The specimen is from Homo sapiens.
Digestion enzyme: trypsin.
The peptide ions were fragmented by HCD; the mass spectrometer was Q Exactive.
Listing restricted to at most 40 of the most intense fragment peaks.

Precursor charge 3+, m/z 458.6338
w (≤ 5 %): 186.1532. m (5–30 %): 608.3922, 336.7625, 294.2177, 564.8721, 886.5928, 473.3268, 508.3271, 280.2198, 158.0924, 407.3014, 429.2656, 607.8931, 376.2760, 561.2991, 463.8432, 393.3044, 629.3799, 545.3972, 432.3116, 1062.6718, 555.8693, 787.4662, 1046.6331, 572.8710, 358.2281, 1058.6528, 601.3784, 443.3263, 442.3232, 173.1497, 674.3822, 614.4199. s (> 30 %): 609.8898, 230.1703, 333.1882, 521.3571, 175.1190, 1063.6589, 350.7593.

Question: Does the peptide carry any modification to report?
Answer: Yes, as follows: a TMT 6/10/11-plex tag on the N-terminus and a TMT 6/10/11-plex tag on K1.

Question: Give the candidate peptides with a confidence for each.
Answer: [TMT6plex]-K[TMT6plex]LILDSAR
Est. probability: 0.99

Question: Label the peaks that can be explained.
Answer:
mz,ion
158.09,y1-NH3+
175.12,y1+
230.17,cleaved tag
294.22,b1++
333.19,y3+
350.76,b2++
407.30,b3++
463.84,b4++
521.36,b5++
555.87,b6-H2O++
561.30,y5+
564.87,b6++
674.38,y6+
787.47,y7+